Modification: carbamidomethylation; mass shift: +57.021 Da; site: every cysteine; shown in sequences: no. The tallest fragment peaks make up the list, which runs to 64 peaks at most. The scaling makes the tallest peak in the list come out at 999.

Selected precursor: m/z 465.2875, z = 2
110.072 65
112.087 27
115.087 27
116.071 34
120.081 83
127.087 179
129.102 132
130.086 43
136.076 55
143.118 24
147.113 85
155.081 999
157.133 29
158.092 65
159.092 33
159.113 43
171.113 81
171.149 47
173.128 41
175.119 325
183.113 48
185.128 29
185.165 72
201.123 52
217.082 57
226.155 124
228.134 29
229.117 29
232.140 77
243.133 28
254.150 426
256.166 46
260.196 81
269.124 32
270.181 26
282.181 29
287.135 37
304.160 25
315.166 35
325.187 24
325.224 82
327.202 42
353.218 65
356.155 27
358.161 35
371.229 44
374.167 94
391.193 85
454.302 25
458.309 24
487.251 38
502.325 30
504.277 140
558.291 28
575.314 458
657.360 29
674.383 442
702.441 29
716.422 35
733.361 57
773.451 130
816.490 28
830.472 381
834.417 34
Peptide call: INSLIELK (probable)
Mods: none; Monoisotopic mass: 928.5593 Da; Mass error: +1.2 ppm; Cleavages seen: 6 of 7; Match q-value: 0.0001; Order not shown by the fragments: I5-E6
Annotation: 129.102 [y1-H2O], 147.113 [y1], 260.196 [y2], 371.229 [y3-H2O], 130.086 [y1-NH3], 315.166 [b3], 502.325 [y4], 228.134 [b2], 702.441 [y6], 816.490 [y7]

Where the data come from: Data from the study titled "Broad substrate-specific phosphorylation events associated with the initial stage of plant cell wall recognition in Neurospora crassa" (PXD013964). Source species: Neurospora crassa. Experimental condition: strain: FGSC 2489; genotype: wild type; medium: Vogel's salts, pre-grown on 2% sucrose; treatment: glucomannodextrins; dose: 2 mM; time: 2 minute. Proteolysis: trypsin. The instrument used was Q Exactive.